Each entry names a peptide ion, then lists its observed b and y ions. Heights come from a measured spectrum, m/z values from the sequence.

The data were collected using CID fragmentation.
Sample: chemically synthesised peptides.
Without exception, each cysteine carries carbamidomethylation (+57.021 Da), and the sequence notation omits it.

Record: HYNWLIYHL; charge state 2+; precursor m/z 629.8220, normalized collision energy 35
269.161 [23%] [y2], 273.158 [17%] [y4(2+)], 301.130 [50%] [b2]
414.214 [10%] [b6(2+)], 415.172 [6%] [b3], 432.224 [30%] [y3]
495.745 [2%] [b7(2+)], 545.308 [17%] [y4], 561.293 [3%] [y8(2+)]
564.275 [100%] [b8(2+)], 601.252 [17%] [b4], 658.392 [7%] [y5]
714.336 [16%] [b5], 827.420 [47%] [b6], 844.472 [13%] [y6]
958.515 [41%] [y7], 990.483 [69%] [b7], 1121.578 [21%] [y8]
1127.542 [1%] [b8]

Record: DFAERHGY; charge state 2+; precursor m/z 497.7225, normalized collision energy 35
182.081 [6%] [y1], 239.103 [13%] [y2], 263.103 [19%] [b2]
266.635 [1%] [y4(2+)], 310.145 [1%] [b5(2+)], 331.156 [2%] [y5(2+)]
334.140 [8%] [b3], 366.675 [35%] [y6(2+)], 376.162 [9%] [y3]
378.675 [15%] [b6(2+)], 407.186 [46%] [b7(2+)], 440.209 [100%] [y7(2+)]
463.182 [3%] [b4], 532.263 [22%] [y4], 619.283 [10%] [b5]
661.305 [26%] [y5], 732.342 [50%] [y6], 756.342 [17%] [b6]
813.364 [4%] [b7], 879.411 [1%] [y7]

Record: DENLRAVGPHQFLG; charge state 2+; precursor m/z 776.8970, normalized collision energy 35
245.077 [1%] [b2], 336.192 [1%] [y3], 359.120 [1%] [b3]
378.195 [1%] [y7(2+)], 428.220 [1%] [b8(2+)], 463.248 [1%] [y9(2+)]
464.250 [2%] [y4], 472.204 [1%] [b4], 476.746 [1%] [b9(2+)]
541.299 [1%] [y10(2+)], 545.275 [8%] [b10(2+)], 601.309 [9%] [y5]
609.305 [75%] [b11(2+)], 628.305 [5%] [b5], 654.862 [4%] [y12(2+)]
682.839 [100%] [b12(2+)], 698.362 [7%] [y6], 699.342 [9%] [b6]
719.383 [16%] [y13(2+)], 739.381 [50%] [b13(2+)], 755.383 [20%] [y7]
798.410 [32%] [b7], 854.452 [4%] [y8], 855.432 [16%] [b8]
925.489 [4%] [y9], 952.485 [2%] [b9], 1081.590 [3%] [y10]
1089.544 [17%] [b10], 1194.674 [1%] [y11], 1217.602 [2%] [b11]
1308.717 [1%] [y12], 1364.671 [1%] [b12], 1437.760 [1%] [y13]

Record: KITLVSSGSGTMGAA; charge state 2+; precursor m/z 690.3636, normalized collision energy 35
218.114 [3%] [y3], 242.186 [3%] [b2], 343.234 [5%] [b3]
349.154 [5%] [y4], 365.229 [1%] [b7(2+)], 437.256 [1%] [b9(2+)]
450.202 [2%] [y5], 456.318 [17%] [b4], 507.223 [6%] [y6]
516.290 [4%] [b11(2+)], 555.386 [100%] [b5], 581.810 [5%] [b12(2+)]
594.255 [5%] [y7], 610.321 [8%] [b13(2+)], 642.419 [19%] [b6]
645.840 [84%] [b14(2+)], 651.277 [14%] [y8], 729.451 [11%] [b7]
738.309 [16%] [y9], 786.472 [6%] [b8], 825.341 [100%] [y10]
873.504 [11%] [b9], 924.409 [19%] [y11], 930.525 [3%] [b10]
1031.573 [16%] [b11], 1037.493 [8%] [y12], 1138.541 [6%] [y13]
1162.614 [26%] [b12], 1219.635 [6%] [b13], 1251.625 [2%] [y14]
1290.672 [1%] [b14]